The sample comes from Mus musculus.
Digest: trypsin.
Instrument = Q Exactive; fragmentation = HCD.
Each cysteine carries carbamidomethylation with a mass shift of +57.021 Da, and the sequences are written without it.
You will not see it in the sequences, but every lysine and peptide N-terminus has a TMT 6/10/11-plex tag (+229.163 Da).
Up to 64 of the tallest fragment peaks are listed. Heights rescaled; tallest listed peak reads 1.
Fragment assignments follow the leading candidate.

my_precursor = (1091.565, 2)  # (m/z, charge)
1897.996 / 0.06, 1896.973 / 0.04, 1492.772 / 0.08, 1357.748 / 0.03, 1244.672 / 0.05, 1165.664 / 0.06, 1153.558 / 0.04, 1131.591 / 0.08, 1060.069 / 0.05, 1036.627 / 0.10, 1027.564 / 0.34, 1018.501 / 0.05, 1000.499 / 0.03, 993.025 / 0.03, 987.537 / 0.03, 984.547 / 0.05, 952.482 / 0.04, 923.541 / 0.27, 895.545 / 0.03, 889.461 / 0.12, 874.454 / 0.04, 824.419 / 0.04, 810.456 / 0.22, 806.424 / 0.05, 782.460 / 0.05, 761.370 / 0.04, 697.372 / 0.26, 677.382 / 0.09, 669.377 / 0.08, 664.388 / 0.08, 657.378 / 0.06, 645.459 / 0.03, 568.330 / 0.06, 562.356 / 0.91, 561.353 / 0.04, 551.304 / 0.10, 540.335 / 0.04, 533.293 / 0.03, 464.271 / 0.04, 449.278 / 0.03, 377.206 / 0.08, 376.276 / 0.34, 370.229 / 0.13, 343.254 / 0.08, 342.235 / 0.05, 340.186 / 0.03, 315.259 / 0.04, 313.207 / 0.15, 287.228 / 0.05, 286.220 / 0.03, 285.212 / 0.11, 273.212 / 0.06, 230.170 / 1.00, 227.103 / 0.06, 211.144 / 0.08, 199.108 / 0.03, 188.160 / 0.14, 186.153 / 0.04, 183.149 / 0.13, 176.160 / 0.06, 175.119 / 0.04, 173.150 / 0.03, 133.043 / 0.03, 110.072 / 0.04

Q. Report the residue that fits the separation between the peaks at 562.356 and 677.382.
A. The match is aspartate (D): gap 115.026, residue mass 115.027.

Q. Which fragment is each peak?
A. {"376.28": "y1", "562.36": "y2", "677.38": "y3", "806.42": "y4", "377.21": "b1", "761.37": "b5", "874.45": "b6", "987.54": "b7", "889.46": "y5-CH4SO", "1018.50": "y6-CH4SO", "1131.59": "y7-CH4SO", "1244.67": "y8-CH4SO", "1357.75": "y9-CH4SO", "370.23": "b2-CH4SO", "568.33": "b4-CH4SO", "697.37": "b5-CH4SO", "810.46": "b6-CH4SO", "923.54": "b7-CH4SO", "1036.63": "b8-CH4SO", "1165.66": "b9-CH4SO", "230.17": "intact tag"}

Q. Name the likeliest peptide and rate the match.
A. M[Oxidation]GPTELLIEM[Oxidation]EDWK (prob. 99%)